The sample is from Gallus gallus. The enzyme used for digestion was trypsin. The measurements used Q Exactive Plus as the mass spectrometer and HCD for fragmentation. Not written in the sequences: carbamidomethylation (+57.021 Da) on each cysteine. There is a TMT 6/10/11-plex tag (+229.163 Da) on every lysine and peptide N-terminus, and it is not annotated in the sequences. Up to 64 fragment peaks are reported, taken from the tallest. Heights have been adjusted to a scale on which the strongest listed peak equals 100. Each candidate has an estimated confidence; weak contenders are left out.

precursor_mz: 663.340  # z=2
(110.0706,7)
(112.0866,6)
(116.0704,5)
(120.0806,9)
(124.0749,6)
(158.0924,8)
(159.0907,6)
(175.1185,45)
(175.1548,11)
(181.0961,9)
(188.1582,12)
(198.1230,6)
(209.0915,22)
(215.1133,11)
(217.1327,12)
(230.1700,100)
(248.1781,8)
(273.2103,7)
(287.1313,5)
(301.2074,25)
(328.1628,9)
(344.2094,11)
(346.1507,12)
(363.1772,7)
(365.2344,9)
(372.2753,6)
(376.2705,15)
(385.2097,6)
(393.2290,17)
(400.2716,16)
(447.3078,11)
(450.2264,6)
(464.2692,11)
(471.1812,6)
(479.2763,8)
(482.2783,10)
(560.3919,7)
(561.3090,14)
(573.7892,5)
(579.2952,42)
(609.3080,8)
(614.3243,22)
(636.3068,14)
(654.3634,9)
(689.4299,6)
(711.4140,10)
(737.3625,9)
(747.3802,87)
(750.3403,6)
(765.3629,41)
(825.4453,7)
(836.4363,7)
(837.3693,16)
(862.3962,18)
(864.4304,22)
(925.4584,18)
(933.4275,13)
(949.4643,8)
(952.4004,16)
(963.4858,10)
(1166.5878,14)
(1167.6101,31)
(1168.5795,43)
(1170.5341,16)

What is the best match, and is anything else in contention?
YADGEVVMGR (99%)

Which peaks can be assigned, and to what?
175.1185 -> y1; 363.1772 -> y3; 561.3090 -> y5; 747.3802 -> y7; 862.3962 -> y8; 933.4275 -> y9; 393.2290 -> b1; 464.2692 -> b2; 579.2952 -> b3; 636.3068 -> b4; 765.3629 -> b5; 864.4304 -> b6; 963.4858 -> b7; 158.0924 -> y1-NH3; 215.1133 -> y2-NH3; 346.1507 -> y3-NH3; 365.2344 -> a1; 737.3625 -> a5; 112.0866 -> imm(R-NH3); 230.1700 -> cleaved tag

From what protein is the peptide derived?
Delta(14)-sterol reductase LBR (LBR, P23913), residues 6 to 15 (other genes whose proteins hold it: 1).

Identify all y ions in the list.
y1, y3, y5, y7, y8 and y9.